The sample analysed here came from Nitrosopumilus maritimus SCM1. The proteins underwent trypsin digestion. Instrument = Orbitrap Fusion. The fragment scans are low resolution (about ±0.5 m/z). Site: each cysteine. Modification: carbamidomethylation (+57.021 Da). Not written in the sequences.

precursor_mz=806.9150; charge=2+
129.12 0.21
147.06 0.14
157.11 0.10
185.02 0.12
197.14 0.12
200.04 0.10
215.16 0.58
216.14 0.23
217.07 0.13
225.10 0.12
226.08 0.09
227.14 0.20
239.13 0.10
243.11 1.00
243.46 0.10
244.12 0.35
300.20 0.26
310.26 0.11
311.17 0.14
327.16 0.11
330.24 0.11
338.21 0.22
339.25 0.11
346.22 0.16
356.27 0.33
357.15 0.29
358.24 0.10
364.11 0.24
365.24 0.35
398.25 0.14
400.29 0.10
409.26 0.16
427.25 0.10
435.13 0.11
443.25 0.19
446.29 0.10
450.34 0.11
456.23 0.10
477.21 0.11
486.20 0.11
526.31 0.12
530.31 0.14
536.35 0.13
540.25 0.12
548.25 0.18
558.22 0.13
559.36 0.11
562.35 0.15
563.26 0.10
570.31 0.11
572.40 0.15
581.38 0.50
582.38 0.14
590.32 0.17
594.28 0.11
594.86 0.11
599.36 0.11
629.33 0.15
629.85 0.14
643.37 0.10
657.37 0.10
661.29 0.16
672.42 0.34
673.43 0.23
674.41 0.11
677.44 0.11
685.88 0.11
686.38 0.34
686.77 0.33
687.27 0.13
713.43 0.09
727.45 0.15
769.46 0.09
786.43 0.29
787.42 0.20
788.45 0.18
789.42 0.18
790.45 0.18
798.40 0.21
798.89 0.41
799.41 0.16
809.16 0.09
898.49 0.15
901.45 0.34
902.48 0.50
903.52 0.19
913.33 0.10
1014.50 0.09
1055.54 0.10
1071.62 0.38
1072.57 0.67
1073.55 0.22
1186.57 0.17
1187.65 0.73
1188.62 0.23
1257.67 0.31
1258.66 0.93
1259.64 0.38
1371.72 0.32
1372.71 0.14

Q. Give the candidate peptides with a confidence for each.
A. EIIADGIDNPNDAKK 98%

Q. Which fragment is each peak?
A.
ion	m/z
y1	147.06
y3	346.22
y6	672.42
y7	786.43
y8	901.45
y9	1014.50
y10	1071.62
y10(2+)	536.35
y11	1186.57
y12	1257.67
y12(2+)	629.33
y13(2+)	685.88
b2	243.11
b3	356.27
b4	427.25
b6	599.36
y1-H2O	129.12
y7-NH3	769.46
b2-H2O	225.10
b3-H2O	338.21
b4-H2O	409.26
b6-H2O	581.38
a2	215.16
b6-H2O 13C	582.38

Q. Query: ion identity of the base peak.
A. Peak m/z 243.11 -> b2: the first 2 residues (EI), charge 1+.